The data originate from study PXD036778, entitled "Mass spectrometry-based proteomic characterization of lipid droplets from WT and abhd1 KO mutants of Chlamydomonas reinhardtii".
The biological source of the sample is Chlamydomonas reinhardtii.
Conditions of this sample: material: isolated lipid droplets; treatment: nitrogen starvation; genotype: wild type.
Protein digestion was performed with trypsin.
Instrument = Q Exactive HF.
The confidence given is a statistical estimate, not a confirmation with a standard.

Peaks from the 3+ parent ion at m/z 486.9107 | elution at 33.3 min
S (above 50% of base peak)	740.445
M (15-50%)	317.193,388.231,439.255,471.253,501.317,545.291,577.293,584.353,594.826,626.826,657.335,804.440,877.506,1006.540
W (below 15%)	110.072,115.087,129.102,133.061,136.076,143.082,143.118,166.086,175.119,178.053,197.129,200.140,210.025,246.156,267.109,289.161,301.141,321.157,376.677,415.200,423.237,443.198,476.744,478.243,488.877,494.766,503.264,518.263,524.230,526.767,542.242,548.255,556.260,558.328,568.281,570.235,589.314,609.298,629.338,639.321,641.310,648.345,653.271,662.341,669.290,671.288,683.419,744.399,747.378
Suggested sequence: AAVM(+15.99)EHGVM(+15.99)LAAAR, probability 0.99
Modifications: oxidation on M4 and oxidation on M9
Molecular formula: C60H103N19O19S2
Theoretical neutral mass: 1457.7119 Da
Explained intensity: 65%
Bonds covered: 10 of 13
Source protein: UBX domain-containing protein (CHLRE_03g200100v5, A0A2K3DZI1)
Residues: 330-343
Protein's organism: Chlamydomonas reinhardtii
Observed mass: 1457.710 Da
What each peak is: imm H at 110.072; a(2) at 115.087; b(2) at 143.082; y(1) at 175.119; y(2) at 246.156; y(3) at 317.193; y(4) at 388.231; y(9)-CH4SO 2+ at 439.255; y(9) 2+ at 471.253; y(5) at 501.317; y(10)-H2O 2+ at 526.767; y(11)-CH4SO 2+ at 577.293; y(6)-CH4SO at 584.353; y(11) 2+ at 609.298; y(6) at 648.345; y(7)-CH4SO at 683.419; y(8)-CH4SO at 740.445; b(8)-CH4SO at 747.378; y(8) at 804.440; y(9)-CH4SO at 877.506; y(10)-CH4SO at 1006.540